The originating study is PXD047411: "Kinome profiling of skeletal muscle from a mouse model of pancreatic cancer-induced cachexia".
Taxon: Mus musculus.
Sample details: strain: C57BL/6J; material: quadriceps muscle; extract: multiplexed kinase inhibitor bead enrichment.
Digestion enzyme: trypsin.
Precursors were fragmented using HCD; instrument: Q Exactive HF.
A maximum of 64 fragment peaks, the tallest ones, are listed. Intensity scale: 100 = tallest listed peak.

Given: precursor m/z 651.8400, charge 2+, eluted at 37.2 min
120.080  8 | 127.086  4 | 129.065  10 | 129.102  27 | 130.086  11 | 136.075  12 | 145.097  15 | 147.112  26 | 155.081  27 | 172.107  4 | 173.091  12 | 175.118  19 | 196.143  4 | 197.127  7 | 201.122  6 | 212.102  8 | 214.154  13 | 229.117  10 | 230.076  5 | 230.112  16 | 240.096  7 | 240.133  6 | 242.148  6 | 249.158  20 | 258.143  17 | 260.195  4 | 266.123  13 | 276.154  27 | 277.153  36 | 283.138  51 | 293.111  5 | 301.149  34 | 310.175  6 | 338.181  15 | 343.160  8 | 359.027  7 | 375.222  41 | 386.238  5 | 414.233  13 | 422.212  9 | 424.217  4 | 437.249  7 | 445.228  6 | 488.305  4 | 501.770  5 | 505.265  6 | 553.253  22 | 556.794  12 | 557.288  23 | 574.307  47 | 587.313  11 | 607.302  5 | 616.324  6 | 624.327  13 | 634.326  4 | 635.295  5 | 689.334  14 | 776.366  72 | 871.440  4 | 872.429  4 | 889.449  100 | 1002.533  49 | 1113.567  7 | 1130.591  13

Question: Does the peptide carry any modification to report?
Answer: No, none.

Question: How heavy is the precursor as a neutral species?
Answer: (m/z − 1.00728) × 2 = 1301.665 Da.

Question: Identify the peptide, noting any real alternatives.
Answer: ATQILSDHVYR
Certainty: 0.99
Competing matches: none

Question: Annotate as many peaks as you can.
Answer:
136.08: Imm-Y
145.10: a(2)
155.08: b(2)-18
173.09: b(2)
175.12: y(1)
201.12: LS internal
212.10: TQ-18 internal
214.15: QI-28 internal
230.11: TQ internal
242.15: QI internal
283.14: b(3)-18
301.15: b(3)
338.18: y(2)
386.24: a(4)
414.23: b(4)
437.25: y(3)
445.23: y(7)^2
501.77: y(8)^2
556.79: y(9)-18^2
574.31: y(4)
616.32: y(10)^2
689.33: y(5)
776.37: y(6)
871.44: y(7)-18
872.43: y(7)-17
889.45: y(7)
1002.53: y(8)
1113.57: y(9)-17
1130.59: y(9)

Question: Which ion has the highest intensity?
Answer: For m/z 889.449, the assignment is y(7): the last 7 residues (LSDHVYR), charge 1+.

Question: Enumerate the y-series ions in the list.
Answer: y1, y2, y3, y4, y5, y6, y7, y8, y9 and y10.

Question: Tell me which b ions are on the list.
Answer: b2, b3 and b4.